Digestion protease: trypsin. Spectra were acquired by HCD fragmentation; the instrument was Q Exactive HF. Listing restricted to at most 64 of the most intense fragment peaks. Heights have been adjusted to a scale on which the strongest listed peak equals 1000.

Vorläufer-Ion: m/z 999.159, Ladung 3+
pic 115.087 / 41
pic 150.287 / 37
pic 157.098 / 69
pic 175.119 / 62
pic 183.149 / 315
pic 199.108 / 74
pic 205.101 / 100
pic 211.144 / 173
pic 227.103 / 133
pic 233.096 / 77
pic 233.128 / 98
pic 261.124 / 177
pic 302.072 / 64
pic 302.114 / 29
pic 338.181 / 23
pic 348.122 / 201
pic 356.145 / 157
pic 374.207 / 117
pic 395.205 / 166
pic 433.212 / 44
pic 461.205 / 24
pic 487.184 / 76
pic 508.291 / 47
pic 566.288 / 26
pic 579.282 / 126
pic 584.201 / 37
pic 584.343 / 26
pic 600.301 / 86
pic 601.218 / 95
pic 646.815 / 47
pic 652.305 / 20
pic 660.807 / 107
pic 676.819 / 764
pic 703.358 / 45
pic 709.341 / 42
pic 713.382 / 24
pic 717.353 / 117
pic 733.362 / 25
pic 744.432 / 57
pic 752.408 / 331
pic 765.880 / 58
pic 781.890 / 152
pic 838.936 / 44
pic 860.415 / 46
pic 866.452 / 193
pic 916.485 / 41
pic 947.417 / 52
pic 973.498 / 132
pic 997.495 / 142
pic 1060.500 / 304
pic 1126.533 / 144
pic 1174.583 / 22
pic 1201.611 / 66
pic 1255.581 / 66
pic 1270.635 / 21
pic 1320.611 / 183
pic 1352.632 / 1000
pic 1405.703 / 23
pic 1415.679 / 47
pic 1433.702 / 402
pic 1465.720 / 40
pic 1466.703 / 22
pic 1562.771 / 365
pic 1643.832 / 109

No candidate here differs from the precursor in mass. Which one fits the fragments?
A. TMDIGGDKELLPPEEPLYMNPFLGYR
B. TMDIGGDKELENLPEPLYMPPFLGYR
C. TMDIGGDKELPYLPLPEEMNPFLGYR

Pick C, TMDIGGDKELPYLPLPEEMNPFLGYR. Series b and y, matched ions: 13 for A, 11 for B and 27 for C.

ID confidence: secure, 99%
Explained peaks: 175.119 -> y1, 183.149 -> internal-LP-CO, 199.108 -> internal-PE-CO, 205.101 -> a2, 211.144 -> internal-LP, 227.103 -> internal-PE, 233.096 -> b2, 233.128 -> internal-PY-CO, 261.124 -> internal-PY, 338.181 -> y2, 348.122 -> b3, 356.145 -> internal-PEE, 374.207 -> internal-LPY, 395.205 -> y3, 433.212 -> a4, 461.205 -> b4, 487.184 -> internal-PEEM, 508.291 -> y4, 579.282 -> b11++, 584.343 -> internal-PYLPL, 652.305 -> b12-NH3++, 660.807 -> b12++, 676.819 -> y11++, 717.353 -> b13++, 733.362 -> y12++, 752.408 -> y6, 765.880 -> b14++, 781.890 -> y13++, 866.452 -> y7, 947.417 -> b9, 997.495 -> y8, 1060.500 -> b10, 1126.533 -> y9, 1255.581 -> y10, 1320.611 -> b12, 1352.632 -> y11, 1405.703 -> a13, 1415.679 -> b13-H2O, 1433.702 -> b13, 1465.720 -> y12, 1562.771 -> y13, 1643.832 -> b15